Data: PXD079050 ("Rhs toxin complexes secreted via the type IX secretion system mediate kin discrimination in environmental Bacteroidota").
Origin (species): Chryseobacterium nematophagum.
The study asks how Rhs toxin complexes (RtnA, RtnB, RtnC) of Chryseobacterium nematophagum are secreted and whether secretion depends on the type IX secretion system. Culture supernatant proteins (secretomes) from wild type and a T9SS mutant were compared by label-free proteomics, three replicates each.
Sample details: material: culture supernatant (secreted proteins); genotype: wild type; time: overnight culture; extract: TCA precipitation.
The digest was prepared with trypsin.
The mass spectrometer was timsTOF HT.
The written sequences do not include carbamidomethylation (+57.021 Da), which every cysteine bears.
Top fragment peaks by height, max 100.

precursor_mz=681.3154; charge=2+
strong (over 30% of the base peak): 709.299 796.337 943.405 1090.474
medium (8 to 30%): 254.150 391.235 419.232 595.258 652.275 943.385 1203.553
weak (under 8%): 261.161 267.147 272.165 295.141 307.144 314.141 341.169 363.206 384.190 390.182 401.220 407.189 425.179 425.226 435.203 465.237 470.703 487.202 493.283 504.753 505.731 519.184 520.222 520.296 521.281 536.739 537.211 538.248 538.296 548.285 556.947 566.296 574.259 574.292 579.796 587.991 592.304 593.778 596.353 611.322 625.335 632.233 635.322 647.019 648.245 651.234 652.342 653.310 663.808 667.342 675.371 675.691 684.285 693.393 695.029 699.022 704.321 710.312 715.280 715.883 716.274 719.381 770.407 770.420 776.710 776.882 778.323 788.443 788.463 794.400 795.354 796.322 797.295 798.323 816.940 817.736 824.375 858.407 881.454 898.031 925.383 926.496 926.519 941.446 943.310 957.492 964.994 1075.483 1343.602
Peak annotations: y3 (407.189), y5 (595.258), y6 (652.275), y7 (709.299), y8 (796.337), y9 (943.405), y10 (1090.474), y11 (1203.553), b3 (272.165), b4 (419.232), b5 (566.296), y4-H2O (520.222), y8-H2O (778.323), y9-H2O (925.383), y10-H2O++ (536.739), y11-NH3++ (593.778), b3-H2O (254.150), b4-H2O (401.220), b5-H2O (548.285), b6-H2O (635.322), a4 (391.235), internal LF (261.161)
Best candidate: GTLFFSGGGMQ[Deamidated]MK
Match confidence: good
Precursor mass error: +0.5 ppm; Backbone bonds with an ion: 8 of 12; Measured neutral mass: 1360.616 Da; Stretches of unproven order: G1-T2, G9-M10, Q11-K13